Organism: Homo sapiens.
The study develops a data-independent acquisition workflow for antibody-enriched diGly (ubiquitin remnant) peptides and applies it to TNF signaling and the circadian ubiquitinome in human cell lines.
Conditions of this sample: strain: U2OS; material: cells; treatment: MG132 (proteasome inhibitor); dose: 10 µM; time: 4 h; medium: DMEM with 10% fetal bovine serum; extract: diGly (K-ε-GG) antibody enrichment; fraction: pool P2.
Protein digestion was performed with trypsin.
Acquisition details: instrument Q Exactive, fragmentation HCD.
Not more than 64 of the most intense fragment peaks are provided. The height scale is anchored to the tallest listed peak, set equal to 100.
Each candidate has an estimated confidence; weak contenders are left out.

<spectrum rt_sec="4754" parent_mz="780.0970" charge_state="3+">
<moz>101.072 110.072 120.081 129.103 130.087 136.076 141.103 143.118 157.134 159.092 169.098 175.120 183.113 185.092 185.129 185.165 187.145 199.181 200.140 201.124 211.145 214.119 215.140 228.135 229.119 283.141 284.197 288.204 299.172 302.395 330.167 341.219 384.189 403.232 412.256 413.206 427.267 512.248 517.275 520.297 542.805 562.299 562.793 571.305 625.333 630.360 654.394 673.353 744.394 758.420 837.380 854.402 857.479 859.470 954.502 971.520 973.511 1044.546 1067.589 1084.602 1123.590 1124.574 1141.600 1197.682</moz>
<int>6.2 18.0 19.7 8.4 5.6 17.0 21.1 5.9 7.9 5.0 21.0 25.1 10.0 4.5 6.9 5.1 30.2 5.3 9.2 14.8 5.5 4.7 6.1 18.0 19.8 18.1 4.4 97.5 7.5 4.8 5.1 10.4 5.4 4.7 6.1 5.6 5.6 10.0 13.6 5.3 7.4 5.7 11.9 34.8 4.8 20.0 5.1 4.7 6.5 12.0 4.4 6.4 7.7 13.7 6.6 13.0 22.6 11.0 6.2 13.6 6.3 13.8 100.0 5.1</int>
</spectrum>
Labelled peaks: 175.120: y1 +R | 288.204: y2 +I | 403.232: y3 +D | 517.275: y4 +N | 630.360: y5 +I | 758.420: y6 +Q | 859.470: y7 +T | 973.511: y8 +N | 1044.546: y9 +A | 1141.600: y10 +P | 571.305: y10^2+ | 229.119: b2 +LD | 330.167: b3 +T | 673.353: b5 +TK(+114.04) | 744.394: b6 +A | 857.479: b7 +L | 971.520: b8 +N | 1084.602: b9 +L | 542.805: b9^2+ | 1197.682: b10 +L | 1123.590: y10-H2O | 1124.574: y10-NH3 | 562.299: y10-H2O^2+ | 562.793: y10-NH3^2+ | 413.206: b4-H2O | 201.124: a2 | 141.103: PA-CO internal | 157.134: AL-CO internal | 169.098: PA internal | 185.129: AL internal | 200.140: LN-CO internal | 211.145: LP internal | 228.135: LN internal | 283.141: PAN internal | 299.172: ALN internal | 341.219: LNL internal | 384.189: PANT internal | 412.256: ALNL internal | 427.267: K(+114.04)AL internal | 512.248: PANTQ internal | 625.333: PANTQI internal | 101.072: imm(Q)
Plausible peptides:
1) LDTTK(+114.04)ALNLLPANTQINDIR: 0.99
Modified residues: a diglycine remnant of ubiquitin on K5 | Calculated monoisotopic mass: 2337.2652 Da | Backbone bonds with an ion: 17 of 19 | From protein: Vam6/Vps39-like protein (VPS39, Q96JC1) | Taxon: Homo sapiens | Observed mass: 2337.269 Da | Order taken from the database: L1-D2, T4-K5